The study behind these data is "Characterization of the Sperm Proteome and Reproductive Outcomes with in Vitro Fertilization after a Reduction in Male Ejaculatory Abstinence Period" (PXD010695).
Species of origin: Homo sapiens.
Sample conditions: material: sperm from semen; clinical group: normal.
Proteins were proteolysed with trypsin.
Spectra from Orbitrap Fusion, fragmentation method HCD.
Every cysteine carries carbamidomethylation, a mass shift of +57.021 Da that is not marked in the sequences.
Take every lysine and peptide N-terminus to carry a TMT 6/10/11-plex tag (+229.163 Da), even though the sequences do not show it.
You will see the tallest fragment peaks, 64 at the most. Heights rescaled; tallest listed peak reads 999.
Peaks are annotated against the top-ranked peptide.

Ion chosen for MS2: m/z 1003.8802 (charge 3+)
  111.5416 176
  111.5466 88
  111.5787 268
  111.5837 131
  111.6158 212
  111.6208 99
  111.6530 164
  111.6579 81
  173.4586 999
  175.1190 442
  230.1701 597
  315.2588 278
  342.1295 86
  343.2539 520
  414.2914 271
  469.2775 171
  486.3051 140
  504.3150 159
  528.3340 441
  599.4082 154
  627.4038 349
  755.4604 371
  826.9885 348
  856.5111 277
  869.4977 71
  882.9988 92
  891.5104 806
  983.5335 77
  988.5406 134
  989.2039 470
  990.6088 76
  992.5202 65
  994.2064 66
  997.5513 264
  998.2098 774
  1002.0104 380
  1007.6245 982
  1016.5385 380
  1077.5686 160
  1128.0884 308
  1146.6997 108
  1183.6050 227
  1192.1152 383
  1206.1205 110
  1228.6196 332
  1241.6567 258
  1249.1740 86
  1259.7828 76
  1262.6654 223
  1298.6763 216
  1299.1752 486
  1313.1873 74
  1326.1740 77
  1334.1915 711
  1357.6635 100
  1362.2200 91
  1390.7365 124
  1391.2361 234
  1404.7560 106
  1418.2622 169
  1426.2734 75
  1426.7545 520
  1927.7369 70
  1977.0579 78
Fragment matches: {"175.1190": "y1", "486.3051": "y4", "1007.6245": "y9", "504.3150": "y9++", "826.9885": "y15++", "891.5104": "y16++", "997.5513": "y18++", "1077.5686": "y19++", "1128.0884": "y20++", "1192.1152": "y21++", "1241.6567": "y22++", "1298.6763": "y23++", "1334.1915": "y24++", "343.2539": "b1", "414.2914": "b2", "528.3340": "b3", "627.4038": "b4", "755.4604": "b5", "856.5111": "b6", "1016.5385": "b7", "1228.6196": "b9", "1357.6635": "b10", "1002.0104": "b16++", "1206.1205": "b20++", "1262.6654": "b21++", "1418.2622": "b24++", "469.2775": "y4-NH3", "1146.6997": "y10-NH3", "1259.7828": "y11-NH3", "882.9988": "y16-NH3++", "1977.0579": "y18-NH3", "988.5406": "y18-H2O++", "1183.6050": "y21-NH3++", "315.2588": "a1", "599.4082": "a4", "998.2098": "parent-NH3+++", "342.1295": "int. PDE", "230.1701": "cleaved tag", "1299.1752": "y23++ 13C"}
Top candidate: IANVQTCPDESTSTLRPPTILPTLR
Conf.: confident
Chemical formula: C127[13C]4H222N35[15N]O42S; Precursor mass error: +0.7 ppm; Bond coverage: 13 of 24; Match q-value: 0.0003; Protein: Tektin-5 (TEKT5, Q96M29); Residues: 58-82; Order taken from the database: P8-D9, S11-R16, P17-I20, P22-L24